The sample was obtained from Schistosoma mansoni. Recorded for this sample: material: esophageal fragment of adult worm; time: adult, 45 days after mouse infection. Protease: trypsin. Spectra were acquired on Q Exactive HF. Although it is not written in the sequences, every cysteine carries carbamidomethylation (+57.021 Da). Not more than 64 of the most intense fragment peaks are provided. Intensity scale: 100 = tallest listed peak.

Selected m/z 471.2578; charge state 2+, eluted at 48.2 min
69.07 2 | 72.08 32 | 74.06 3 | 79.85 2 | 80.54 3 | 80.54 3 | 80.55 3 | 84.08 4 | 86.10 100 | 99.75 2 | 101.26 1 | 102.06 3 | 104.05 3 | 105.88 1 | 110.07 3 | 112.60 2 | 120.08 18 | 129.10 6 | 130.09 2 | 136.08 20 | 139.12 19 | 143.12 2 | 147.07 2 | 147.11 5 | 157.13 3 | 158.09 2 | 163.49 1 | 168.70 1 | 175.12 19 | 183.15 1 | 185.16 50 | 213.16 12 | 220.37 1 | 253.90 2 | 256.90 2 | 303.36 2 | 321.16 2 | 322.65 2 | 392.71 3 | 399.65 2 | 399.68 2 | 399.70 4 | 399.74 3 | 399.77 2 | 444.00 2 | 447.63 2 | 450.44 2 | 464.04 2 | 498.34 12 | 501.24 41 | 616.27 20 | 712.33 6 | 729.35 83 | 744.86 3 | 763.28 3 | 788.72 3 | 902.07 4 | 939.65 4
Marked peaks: y1 at 175.12; y3 at 501.24; y4 at 616.27; y5 at 729.35; b2 at 213.16; y1-NH3 at 158.09; y2-NH3 at 321.16; y5-NH3 at 712.33; a2 at 185.16; immonium V at 72.08; immonium L/I at 86.10; immonium Y at 136.08
Sequences that fit:
  LVLDYYR - probable
Mods: none; Calculated mass: 940.5018 Da; Mass error: -0.8 ppm; Matched intensity: 71%; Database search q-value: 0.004; Precursor neutral mass: 940.501 Da; Residues the ladder does not order: L1-V2